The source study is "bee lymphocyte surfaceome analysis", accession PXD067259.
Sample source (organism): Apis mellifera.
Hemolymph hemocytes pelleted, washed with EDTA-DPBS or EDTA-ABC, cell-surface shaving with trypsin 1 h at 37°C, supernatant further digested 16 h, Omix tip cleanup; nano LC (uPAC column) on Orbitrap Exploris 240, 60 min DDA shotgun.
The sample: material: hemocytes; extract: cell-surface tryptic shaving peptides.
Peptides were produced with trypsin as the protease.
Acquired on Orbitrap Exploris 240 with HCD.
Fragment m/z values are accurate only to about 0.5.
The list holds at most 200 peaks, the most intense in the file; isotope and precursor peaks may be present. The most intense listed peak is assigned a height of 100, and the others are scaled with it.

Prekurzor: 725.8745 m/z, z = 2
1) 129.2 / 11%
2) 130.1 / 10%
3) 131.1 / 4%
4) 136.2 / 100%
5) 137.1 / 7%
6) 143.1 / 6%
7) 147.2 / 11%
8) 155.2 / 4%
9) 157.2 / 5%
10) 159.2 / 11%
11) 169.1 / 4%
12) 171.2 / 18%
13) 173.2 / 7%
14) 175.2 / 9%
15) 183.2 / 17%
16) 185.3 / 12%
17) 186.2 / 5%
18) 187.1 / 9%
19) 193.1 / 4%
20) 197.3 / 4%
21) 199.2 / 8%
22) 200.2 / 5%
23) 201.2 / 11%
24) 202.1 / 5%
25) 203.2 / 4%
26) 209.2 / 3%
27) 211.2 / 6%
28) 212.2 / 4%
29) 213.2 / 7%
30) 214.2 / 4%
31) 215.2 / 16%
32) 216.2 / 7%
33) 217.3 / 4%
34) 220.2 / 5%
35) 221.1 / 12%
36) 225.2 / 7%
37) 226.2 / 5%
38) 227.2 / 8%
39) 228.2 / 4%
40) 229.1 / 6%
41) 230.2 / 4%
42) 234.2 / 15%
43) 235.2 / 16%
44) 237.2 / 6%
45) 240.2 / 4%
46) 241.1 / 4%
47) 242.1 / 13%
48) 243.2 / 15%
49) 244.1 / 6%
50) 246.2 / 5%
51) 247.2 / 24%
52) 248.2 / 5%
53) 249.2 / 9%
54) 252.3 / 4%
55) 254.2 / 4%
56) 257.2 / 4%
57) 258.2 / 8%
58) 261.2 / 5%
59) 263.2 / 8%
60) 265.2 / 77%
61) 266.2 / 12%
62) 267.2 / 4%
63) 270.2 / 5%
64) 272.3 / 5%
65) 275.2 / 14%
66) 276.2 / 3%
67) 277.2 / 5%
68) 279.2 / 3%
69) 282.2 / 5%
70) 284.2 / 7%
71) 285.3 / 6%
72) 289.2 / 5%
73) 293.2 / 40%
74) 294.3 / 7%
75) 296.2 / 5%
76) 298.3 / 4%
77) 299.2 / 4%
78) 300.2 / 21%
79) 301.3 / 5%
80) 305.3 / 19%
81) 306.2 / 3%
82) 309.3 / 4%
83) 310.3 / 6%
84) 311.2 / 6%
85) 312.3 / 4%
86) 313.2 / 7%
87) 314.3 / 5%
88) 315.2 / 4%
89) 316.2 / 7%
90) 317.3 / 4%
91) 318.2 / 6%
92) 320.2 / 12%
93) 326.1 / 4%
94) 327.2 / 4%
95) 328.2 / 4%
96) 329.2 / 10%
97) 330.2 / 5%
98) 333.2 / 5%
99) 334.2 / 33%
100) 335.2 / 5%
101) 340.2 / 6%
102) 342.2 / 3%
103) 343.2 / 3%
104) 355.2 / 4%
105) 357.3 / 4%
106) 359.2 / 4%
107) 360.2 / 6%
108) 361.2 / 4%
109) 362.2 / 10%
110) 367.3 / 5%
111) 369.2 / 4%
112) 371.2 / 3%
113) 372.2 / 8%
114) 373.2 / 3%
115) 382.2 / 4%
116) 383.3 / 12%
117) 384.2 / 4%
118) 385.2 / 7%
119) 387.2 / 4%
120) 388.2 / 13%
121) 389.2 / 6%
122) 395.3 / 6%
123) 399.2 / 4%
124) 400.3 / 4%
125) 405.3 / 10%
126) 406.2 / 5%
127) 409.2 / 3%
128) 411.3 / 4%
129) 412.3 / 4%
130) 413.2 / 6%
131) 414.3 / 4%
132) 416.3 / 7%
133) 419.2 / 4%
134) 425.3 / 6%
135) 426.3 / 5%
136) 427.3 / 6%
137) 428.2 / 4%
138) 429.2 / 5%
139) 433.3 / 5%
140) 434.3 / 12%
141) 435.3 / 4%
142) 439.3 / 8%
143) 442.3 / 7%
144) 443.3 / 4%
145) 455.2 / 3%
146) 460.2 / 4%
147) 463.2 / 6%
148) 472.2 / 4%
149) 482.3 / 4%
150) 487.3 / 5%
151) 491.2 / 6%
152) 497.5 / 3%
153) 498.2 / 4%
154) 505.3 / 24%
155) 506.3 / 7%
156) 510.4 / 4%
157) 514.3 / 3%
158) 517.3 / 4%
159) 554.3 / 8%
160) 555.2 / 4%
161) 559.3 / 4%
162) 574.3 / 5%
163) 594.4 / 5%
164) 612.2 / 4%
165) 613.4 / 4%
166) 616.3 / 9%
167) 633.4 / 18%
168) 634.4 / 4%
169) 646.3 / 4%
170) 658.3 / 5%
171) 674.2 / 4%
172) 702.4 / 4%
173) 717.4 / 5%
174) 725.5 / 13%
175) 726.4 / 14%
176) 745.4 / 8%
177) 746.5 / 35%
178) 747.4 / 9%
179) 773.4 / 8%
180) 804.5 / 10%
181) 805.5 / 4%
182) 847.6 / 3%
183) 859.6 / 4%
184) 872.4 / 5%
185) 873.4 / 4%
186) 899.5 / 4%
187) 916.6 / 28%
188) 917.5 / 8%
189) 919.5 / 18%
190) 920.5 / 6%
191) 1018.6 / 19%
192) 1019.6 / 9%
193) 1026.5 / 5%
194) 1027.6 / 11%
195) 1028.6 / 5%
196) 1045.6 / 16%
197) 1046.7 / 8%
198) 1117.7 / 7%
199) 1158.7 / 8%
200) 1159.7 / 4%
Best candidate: EYLEGILQAEASK
Estimated probability: 99%
Could also be: none
PTMs: none | Molecular formula: C64H103N15O23 | Precursor mass error: -0.5 ppm | Backbone bonds with an ion: 11 of 12 | Source protein: DNA topoisomerase 2 (LOC724215, A0A7M7L0L6) | Residues: 1045-1057 | Measured neutral mass: 1449.734 Da | Order taken from the database: E1-Y2
Assigned peaks: 147.2 is y1, 234.2 is y2, 305.3 is y3, 434.3 is y4, 505.3 is y5, 633.4 is y6, 746.5 is y7, 859.6 is y8, 916.6 is y9, 1045.6 is y10, 1158.7 is y11, 293.2 is b2, 129.2 is y1-H2O, 616.3 is y6-NH3, 1027.6 is y10-H2O, 275.2 is b2-H2O, 388.2 is b3-H2O, 517.3 is b4-H2O, 265.2 is a2, 136.2 is immonium Y, 435.3 is y4 13C, 506.3 is y5 13C, 634.4 is y6 13C, 747.4 is y7 13C, 917.5 is y9 13C, 1046.7 is y10 13C, 1159.7 is y11 13C